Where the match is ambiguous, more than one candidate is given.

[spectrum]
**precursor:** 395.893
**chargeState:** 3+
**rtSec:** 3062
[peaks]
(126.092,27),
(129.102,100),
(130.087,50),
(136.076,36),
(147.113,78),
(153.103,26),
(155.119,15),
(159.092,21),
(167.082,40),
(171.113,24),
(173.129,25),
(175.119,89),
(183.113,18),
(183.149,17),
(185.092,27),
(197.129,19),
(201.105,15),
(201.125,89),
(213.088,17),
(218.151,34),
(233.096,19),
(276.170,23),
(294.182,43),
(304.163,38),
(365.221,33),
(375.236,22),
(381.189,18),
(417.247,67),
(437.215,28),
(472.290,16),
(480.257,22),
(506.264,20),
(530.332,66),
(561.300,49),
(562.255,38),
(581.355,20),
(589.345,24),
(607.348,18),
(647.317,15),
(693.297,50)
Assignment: KHDVVEIFAK, probability 99%
Modified residues: none; Calculated monoisotopic mass: 1184.6554 Da; Bonds covered: 6 of 9; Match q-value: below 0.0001; Source protein: MYND-type domain-containing protein (101744038, A0A8R1WK10); Residues: 246-255; Taxon: Bombyx mori; Order taken from the database: K1-D3, E6-I7
Ion assignments: y1 147.11, y2 218.15, y3 365.22, y3 2+ 183.11, y5 607.35, b3 381.19, b4 480.26, y1-H2O 129.10, y1-NH3 130.09, y2-NH3 201.13

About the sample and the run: The sample analysed here came from Bombyx mori. Experimental condition: material: whole animal; time: pupa, day 3 post-pupation; stage: pupa. Cleavage enzyme: trypsin. The instrument was Orbitrap Exploris 480, and the fragmentation method was HCD.